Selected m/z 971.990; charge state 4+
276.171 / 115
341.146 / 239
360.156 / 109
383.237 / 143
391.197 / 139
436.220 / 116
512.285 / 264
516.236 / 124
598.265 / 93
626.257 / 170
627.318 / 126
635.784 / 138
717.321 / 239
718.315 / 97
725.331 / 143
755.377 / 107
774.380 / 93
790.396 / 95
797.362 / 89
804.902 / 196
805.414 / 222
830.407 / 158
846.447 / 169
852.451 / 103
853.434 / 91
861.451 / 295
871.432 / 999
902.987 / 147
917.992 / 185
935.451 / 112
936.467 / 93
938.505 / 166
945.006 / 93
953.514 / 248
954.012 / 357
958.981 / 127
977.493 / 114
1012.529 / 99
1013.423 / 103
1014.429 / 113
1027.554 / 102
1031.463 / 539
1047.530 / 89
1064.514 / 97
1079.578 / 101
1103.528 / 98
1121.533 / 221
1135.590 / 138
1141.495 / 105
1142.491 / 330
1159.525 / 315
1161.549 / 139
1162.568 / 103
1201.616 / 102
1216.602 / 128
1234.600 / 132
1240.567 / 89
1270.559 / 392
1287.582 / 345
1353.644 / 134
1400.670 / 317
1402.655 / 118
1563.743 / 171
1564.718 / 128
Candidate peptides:
1) FKDLGEEHFK(+162.05)GLVLIAFSQYLQQC(+57.02)PFDEHVK 35%
2) other 65%
Ion assignments:
276.171 / 115 (b2)
341.146 / 239 (n/a)
360.156 / 109 (PFD internal)
383.237 / 143 (y3)
391.197 / 139 (b3)
436.220 / 116 (y7^2)
512.285 / 264 (y4)
516.236 / 124 (y8^2)
598.265 / 93 (n/a)
626.257 / 170 (PFDEH internal)
627.318 / 126 (y5)
635.784 / 138 (y10-17^2)
717.321 / 239 (n/a)
718.315 / 97 (n/a)
725.331 / 143 (PFDEHV internal)
755.377 / 107 (n/a)
774.380 / 93 (y6)
790.396 / 95 (n/a)
797.362 / 89 (n/a)
804.902 / 196 (n/a)
805.414 / 222 (n/a)
830.407 / 158 (n/a)
846.447 / 169 (n/a)
852.451 / 103 (n/a)
853.434 / 91 (y7-18)
861.451 / 295 (n/a)
871.432 / 999 (y7)
902.987 / 147 (n/a)
917.992 / 185 (n/a)
935.451 / 112 (n/a)
936.467 / 93 (n/a)
938.505 / 166 (n/a)
945.006 / 93 (b15^2)
953.514 / 248 (n/a)
954.012 / 357 (n/a)
958.981 / 127 (n/a)
977.493 / 114 (n/a)
1012.529 / 99 (n/a)
1013.423 / 103 (n/a)
1014.429 / 113 (y8-17)
1027.554 / 102 (n/a)
1031.463 / 539 (y8)
1047.530 / 89 (n/a)
1064.514 / 97 (n/a)
1079.578 / 101 (n/a)
1103.528 / 98 (b9)
1121.533 / 221 (n/a)
1135.590 / 138 (n/a)
1141.495 / 105 (n/a)
1142.491 / 330 (y9-17)
1159.525 / 315 (y9)
1161.549 / 139 (n/a)
1162.568 / 103 (n/a)
1201.616 / 102 (n/a)
1216.602 / 128 (n/a)
1234.600 / 132 (n/a)
1240.567 / 89 (n/a)
1270.559 / 392 (y10-17)
1287.582 / 345 (y10)
1353.644 / 134 (n/a)
1400.670 / 317 (y11)
1402.655 / 118 (n/a)
1563.743 / 171 (n/a)
1564.718 / 128 (n/a)

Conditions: The biological material was derived from Bos taurus. Sample details: material: commercial serum albumin preparation; commercial source: Merck-Sigma; extract: reduced, carbamidomethylated, trypsin digest. Digestion enzyme: trypsin. Instrument and fragmentation method: Q Exactive, HCD.